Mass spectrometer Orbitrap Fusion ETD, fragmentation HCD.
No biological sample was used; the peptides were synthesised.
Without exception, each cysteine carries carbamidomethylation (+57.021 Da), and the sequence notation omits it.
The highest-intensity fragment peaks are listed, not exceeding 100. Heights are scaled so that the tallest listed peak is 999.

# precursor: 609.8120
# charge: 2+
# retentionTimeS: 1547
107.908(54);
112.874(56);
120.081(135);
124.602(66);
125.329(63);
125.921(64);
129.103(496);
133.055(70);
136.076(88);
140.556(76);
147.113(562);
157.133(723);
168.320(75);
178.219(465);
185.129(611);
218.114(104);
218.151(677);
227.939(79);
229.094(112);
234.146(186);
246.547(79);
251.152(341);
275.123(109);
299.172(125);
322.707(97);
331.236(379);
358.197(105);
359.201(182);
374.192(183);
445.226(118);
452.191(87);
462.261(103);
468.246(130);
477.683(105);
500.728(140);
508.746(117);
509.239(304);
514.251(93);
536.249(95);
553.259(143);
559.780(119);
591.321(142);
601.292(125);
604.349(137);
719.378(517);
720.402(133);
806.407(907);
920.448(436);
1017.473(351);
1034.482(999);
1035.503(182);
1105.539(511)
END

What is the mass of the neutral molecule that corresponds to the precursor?
1217.609 Da, which is the difference m/z − 1.00728 multiplied by 2.

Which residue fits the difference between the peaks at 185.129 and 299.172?
It works out to 114.043, which fits asparagine (N) (residue mass 114.043).

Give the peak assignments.
- 129.103: y1-H2O
- 147.113: y1
- 157.133: a2
- 185.129: b2
- 218.151: y2
- 229.094: int(NN)
- 299.172: b3
- 331.236: y3
- 508.746: y9-H2O²⁺
- 509.239: y9-NH3²⁺
- 553.259: y10²⁺
- 601.292: prec-NH3²⁺
- 604.349: y5
- 719.378: y6
- 806.407: y7
- 920.448: y8
- 1017.473: y9-NH3
- 1034.482: y9
- 1105.539: y10

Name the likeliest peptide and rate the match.
LANNSDCILAK
Confidence in the match: 99%
Next best: n/a

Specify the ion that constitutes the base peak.
The signal at m/z 1034.482 corresponds to y9, namely the last 9 residues (NNSDCILAK), charge 1+.

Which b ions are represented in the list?
b2 and b3.